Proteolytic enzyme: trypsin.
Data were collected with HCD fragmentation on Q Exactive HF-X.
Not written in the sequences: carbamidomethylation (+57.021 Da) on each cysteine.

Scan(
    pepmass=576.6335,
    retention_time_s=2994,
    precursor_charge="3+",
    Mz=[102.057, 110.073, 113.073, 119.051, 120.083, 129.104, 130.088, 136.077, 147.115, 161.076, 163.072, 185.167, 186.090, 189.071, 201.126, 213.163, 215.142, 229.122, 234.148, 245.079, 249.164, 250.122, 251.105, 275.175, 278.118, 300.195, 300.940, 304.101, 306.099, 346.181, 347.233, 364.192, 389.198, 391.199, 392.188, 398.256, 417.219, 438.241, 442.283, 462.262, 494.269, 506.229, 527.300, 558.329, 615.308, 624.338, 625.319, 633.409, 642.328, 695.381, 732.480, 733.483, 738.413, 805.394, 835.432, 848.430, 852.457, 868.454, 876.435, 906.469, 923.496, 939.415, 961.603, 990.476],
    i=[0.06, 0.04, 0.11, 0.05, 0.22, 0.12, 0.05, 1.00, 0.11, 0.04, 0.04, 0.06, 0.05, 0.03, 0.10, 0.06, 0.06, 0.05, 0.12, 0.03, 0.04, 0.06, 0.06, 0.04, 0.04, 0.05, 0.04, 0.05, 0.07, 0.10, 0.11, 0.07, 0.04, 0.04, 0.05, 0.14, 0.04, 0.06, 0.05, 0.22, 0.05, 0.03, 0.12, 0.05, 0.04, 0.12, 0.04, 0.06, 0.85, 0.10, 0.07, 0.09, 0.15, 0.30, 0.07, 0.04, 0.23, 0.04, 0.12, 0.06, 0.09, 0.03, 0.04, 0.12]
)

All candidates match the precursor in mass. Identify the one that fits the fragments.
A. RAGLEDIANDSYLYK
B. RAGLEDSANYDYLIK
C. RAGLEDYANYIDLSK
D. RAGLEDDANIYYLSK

Answer: C (RAGLEDYANYIDLSK). The b and y ion matches total 4 for A, 4 for B, 13 for C and 6 for D.

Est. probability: 99%
Peak labels:
m/z 102.057: imm E
m/z 129.104: y1-H2O
m/z 130.088: y1-NH3
m/z 136.077: imm Y
m/z 147.115: y1
m/z 186.090: int AN
m/z 201.126: int LS
m/z 229.122: int ID
m/z 234.148: y2
m/z 245.079: int ED
m/z 250.122: int NY-CO
m/z 278.118: int NY
m/z 347.233: y3
m/z 392.188: int YID
m/z 398.256: b4
m/z 462.262: y4
m/z 506.229: int NYID
m/z 527.300: b5
m/z 642.328: b6
m/z 738.413: y6
m/z 805.394: b7
m/z 835.432: y7-NH3
m/z 852.457: y7
m/z 876.435: b8
m/z 906.469: y8-NH3
m/z 923.496: y8
m/z 990.476: b9
Likely also present: KEIDELGTFASVYGAK [z=3] - y3 275.175, y4 438.241, b5 615.308, y7 695.381